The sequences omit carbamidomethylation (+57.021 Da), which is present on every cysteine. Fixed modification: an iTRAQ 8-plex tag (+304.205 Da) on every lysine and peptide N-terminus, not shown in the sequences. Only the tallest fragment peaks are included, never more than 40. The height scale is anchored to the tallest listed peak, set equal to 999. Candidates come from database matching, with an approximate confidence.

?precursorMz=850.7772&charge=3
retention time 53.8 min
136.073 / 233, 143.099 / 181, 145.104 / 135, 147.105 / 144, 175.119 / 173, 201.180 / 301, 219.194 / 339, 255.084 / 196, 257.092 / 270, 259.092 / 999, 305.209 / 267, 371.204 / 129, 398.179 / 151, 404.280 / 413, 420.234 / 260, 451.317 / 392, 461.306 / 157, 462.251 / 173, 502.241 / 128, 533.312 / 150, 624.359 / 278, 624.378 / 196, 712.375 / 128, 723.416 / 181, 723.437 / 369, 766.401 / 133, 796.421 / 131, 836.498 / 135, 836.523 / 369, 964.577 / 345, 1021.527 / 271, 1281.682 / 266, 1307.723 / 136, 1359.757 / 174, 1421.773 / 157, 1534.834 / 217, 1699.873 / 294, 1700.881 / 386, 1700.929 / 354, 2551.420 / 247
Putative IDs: {"VLSFNNLLTSFQHQIDVDR": "uncertain, 60%", "DSYLMEEVDSNKIRSR": "outside chance, 10%", "another sequence or form": "outside chance, 30%"}
Different peptides fit this precursor.
Neutral mass: 2549.310 Da
Explained peaks for the first candidate:
136.073 / 233 unknown, 143.099 / 181 unknown, 145.104 / 135 unknown, 147.105 / 144 unknown, 175.119 / 173 y1, 201.180 / 301 unknown, 219.194 / 339 unknown, 255.084 / 196 unknown, 257.092 / 270 unknown, 259.092 / 999 unknown, 305.209 / 267 unknown, 371.204 / 129 y3-H2O, 398.179 / 151 unknown, 404.280 / 413 b1, 420.234 / 260 unknown, 451.317 / 392 unknown, 461.306 / 157 unknown, 462.251 / 173 unknown, 502.241 / 128 unknown, 533.312 / 150 unknown, 624.359 / 278 unknown, 624.378 / 196 unknown, 712.375 / 128 unknown, 723.416 / 181 unknown, 723.437 / 369 unknown, 766.401 / 133 unknown, 796.421 / 131 unknown, 836.498 / 135 unknown, 836.523 / 369 unknown, 964.577 / 345 unknown, 1021.527 / 271 unknown, 1281.682 / 266 unknown, 1307.723 / 136 unknown, 1359.757 / 174 unknown, 1421.773 / 157 unknown, 1534.834 / 217 unknown, 1699.873 / 294 unknown, 1700.881 / 386 unknown, 1700.929 / 354 unknown, 2551.420 / 247 unknown

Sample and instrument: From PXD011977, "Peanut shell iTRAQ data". Species of origin: Arachis hypogaea. Peptides were produced with trypsin as the protease. Run on TripleTOF 5600.